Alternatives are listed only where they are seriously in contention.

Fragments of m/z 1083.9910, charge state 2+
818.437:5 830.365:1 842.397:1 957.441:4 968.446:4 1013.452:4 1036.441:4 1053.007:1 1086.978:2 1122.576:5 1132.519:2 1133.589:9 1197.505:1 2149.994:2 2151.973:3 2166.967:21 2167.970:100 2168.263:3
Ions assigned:
  1197.505 y10
  2166.967 precursor
Proposed peptide: VEKEEAGGGISEEEAAQYDR (about even, 60%); alternatively another sequence or form (about even, 40%)

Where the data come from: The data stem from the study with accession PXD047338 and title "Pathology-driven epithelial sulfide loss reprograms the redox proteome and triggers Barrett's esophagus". Species sampled: Homo sapiens. Biopsies lysed in HEN buffer with NBF-Cl; persulfidated proteins enriched (dimedone-based switch) or total proteome after methanol/chloroform precipitation; trypsin digestion, HLB desalting; nanoLC C18 gradient, timsTOF Pro 2 PASEF DDA; PEAKS Online. Sample conditions: material: esophageal biopsy. The digesting enzyme was trypsin. Note that the instrument was timsTOF Pro 2.